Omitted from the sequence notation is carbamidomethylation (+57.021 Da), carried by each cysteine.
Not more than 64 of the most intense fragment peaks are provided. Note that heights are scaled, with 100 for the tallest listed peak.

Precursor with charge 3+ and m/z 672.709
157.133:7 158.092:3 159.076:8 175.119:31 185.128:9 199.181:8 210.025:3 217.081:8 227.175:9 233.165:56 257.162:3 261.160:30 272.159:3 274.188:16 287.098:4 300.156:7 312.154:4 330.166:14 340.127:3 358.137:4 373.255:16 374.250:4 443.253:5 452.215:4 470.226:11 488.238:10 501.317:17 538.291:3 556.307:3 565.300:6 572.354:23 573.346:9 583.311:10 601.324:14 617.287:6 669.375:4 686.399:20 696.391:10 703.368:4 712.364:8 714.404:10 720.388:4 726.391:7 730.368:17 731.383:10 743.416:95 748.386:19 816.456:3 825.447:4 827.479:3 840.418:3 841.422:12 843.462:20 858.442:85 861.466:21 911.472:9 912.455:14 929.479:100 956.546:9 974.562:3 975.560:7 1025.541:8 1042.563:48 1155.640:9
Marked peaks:
y1 175.119
y2 274.188
y3 373.255
y4 501.317
y5 572.354
y6 686.399
y7 743.416
y8 858.442
y9 929.479
y10 1042.563
y11 1155.640
b2 261.160
b3 374.250
b7 748.386
b8 861.466
b9 974.562
y1-NH3 158.092
y2-NH3 257.162
y6-NH3 669.375
y7-NH3 726.391
y8-H2O 840.418
y8-NH3 841.422
y9-H2O 911.472
y9-NH3 912.455
y10-NH3 1025.541
b6-H2O 601.324
b7-H2O 730.368
b8-H2O 843.462
b9-H2O 956.546
a2 233.165
a7 720.388
int. LA-CO 157.133
int. GT 159.076
int. LA 185.128
int. LI-CO 199.181
int. SE 217.081
int. LI 227.175
int. LGT 272.159
int. DGN 287.098
int. LAD 300.156
int. SEL-H2O 312.154
int. SEL 330.166
int. ADGN 358.137
int. SELI 443.253
Interpretation: LFLGTSELILADGNAQVVR 99%
Mods: none
Elemental formula: C90H150N24O28
Calculated monoisotopic mass: 2015.1051 Da
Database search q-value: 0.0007
From protein: Mucin-5AC (LOC106562293, A0ABM3CII3)
Location: 950-968
Protein's organism: Salmo salar

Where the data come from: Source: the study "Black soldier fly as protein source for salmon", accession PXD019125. Taxonomy: Salmo salar. Sample details: material: skin mucus; time: 7 weeks of feeding. Protein digestion was performed with trypsin. The spectra come from Q Exactive, and fragmentation was by HCD.